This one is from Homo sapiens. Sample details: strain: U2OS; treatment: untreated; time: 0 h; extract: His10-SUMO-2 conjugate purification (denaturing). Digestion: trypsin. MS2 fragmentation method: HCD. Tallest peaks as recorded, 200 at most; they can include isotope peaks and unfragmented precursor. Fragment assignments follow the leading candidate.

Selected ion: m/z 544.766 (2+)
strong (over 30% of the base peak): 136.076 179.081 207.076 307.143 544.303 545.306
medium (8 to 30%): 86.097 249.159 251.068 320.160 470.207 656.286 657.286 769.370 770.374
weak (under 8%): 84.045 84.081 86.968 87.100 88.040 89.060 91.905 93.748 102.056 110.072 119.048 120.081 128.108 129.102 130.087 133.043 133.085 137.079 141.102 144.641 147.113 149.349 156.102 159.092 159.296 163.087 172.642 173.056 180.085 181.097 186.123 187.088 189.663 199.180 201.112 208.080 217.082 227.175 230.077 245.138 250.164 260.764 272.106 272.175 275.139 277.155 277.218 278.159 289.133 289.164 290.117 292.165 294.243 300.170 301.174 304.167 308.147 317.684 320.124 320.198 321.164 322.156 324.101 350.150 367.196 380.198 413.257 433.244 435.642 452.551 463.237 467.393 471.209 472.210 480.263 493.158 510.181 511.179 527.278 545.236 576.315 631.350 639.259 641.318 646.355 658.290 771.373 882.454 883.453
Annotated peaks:
- 147.113: y1 +K
- 307.143: y2 +C[Carbamidomethyl]
- 470.207: y3 +Y
- 656.286: y4 +W
- 769.370: y5 +L
- 882.454: y6 +L
- 207.076: b1 +[Carbamyl]-Y
- 320.160: b2 +L
- 433.244: b3 +L
- 129.102: y1-H2O
- 130.087: y1-NH3
- 289.133: y2-H2O
- 290.117: y2-NH3
- 639.259: y4-NH3
- 179.081: a1
- 292.165: a2
- 199.180: internal LL-CO
- 227.175: internal LL
- 272.175: internal LW-CO
- 300.170: internal LW
- 322.156: internal WY-CO
- 324.101: internal YC[Carbamidomethyl]
- 350.150: internal WY
- 413.257: internal LLW
- 463.237: internal LWY
- 510.181: internal WYC[Carbamidomethyl]
- 576.315: internal LLWY
- 84.081: imm. K-NH3
- 86.097: imm. L/I
- 133.043: imm. C(cam)
- 136.076: imm. Y
- 159.092: imm. W
- 87.100: imm. L/I isotope
- 137.079: imm. Y isotope
- 180.085: a1 isotope
- 208.080: b1 isotope
- 301.174: internal LW isotope
- 308.147: y2 isotope
- 321.164: b2 isotope
- 471.209: y3 isotope
- 472.210: y3 2nd isotope
- 657.286: y4 isotope
- 658.290: y4 2nd isotope
- 770.374: y5 isotope
- 771.373: y5 2nd isotope
- 883.453: y6 isotope
Candidates, best first:
1. [Carbamyl]-YLLWYC[Carbamidomethyl]K - confident
PTMs: carbamylation on the N-terminus and carbamidomethylation on C6
Molecular formula: C53H73N11O12S
Intensity explained: 65%
Backbone bonds with an ion: 6 of 6
Source protein: Zinc finger MYM-type protein 3 (ZMYM3, Q14202)
Protein positions: 710-716
Measured neutral mass: 1087.517 Da